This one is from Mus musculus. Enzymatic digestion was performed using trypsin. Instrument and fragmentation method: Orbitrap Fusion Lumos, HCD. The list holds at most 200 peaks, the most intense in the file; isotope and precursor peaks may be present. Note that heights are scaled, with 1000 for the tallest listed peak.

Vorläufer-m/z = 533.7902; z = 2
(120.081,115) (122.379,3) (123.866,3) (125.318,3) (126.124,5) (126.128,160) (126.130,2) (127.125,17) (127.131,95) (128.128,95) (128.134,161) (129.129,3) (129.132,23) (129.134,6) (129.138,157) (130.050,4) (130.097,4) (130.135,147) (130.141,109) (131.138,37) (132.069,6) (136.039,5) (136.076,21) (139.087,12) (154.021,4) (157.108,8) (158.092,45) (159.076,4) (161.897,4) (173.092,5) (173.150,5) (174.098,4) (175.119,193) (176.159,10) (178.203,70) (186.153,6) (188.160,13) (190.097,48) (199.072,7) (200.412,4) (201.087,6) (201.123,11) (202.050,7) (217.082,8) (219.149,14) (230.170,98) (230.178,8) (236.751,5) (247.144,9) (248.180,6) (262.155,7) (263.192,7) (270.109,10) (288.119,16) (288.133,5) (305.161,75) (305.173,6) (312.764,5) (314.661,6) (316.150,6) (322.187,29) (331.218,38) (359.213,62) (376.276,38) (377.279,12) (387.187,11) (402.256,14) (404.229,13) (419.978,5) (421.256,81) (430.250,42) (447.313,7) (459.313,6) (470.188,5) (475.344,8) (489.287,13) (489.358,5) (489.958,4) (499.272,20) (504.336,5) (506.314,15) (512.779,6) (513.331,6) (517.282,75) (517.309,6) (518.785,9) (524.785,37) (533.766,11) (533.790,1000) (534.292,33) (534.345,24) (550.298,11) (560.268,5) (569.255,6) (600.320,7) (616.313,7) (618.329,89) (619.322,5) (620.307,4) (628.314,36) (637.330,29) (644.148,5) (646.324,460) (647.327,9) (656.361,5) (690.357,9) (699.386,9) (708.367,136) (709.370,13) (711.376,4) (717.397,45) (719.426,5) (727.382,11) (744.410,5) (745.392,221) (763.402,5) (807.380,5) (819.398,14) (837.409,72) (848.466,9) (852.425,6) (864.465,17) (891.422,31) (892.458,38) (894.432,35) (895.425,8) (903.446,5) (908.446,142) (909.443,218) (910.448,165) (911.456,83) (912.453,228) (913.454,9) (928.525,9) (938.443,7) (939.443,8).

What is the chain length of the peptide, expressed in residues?
Length: 7 residues.

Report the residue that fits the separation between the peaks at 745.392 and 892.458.
Gap 147.066: phenylalanine (F), residue mass 147.068.

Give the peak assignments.
175.12 -> y1 | 322.19 -> y2 | 421.26 -> y3 | 550.30 -> y4 | 637.33 -> y5 | 708.37 -> y6 | 359.21 -> b1 | 430.25 -> b2 | 517.28 -> b3 | 646.32 -> b4 | 745.39 -> b5 | 892.46 -> b6 | 157.11 -> y1-H2O | 158.09 -> y1-NH3 | 305.16 -> y2-NH3 | 404.23 -> y3-NH3 | 619.32 -> y5-H2O | 620.31 -> y5-NH3 | 690.36 -> y6-H2O | 499.27 -> b3-H2O | 628.31 -> b4-H2O | 727.38 -> b5-H2O | 331.22 -> a1 | 402.26 -> a2 | 489.29 -> a3 | 618.33 -> a4 | 717.40 -> a5 | 864.47 -> a6 | 524.79 -> prec-H2O^2+ | 533.79 -> prec^2+ | 159.08 -> int. AS | 199.07 -> int. SE-H2O | 217.08 -> int. SE | 219.15 -> int. VF-CO | 247.14 -> int. VF | 270.11 -> int. ASE-H2O | 288.12 -> int. ASE | 316.15 -> int. SEV | 387.19 -> int. ASEV | 120.08 -> Imm-F | 230.17 -> tag ion | 126.12 -> tag reporter | 126.13 -> tag reporter | 126.13 -> tag reporter | 127.13 -> tag reporter | 127.13 -> tag reporter | 128.13 -> tag reporter | 128.13 -> tag reporter | 129.13 -> tag reporter | 129.13 -> tag reporter | 129.13 -> tag reporter | 129.14 -> tag reporter | 130.14 -> tag reporter | 130.14 -> tag reporter | 131.14 -> tag reporter | 534.29 -> prec^2+ isotope | 647.33 -> b4 isotope | 709.37 -> y6 isotope

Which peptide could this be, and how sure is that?
- (+229.16)-EASEVFR (prob. 0.99)

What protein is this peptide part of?
N-alpha-acetyltransferase 16, NatA auxiliary subunit (Naa16, Q9DBB4), residues 242 to 248.

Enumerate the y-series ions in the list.
y1, y2, y3, y4, y5 and y6.

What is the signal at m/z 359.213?
m/z 359.213 is labelled b1, which refers to the first residue (E), charge 1+.

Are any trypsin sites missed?
No.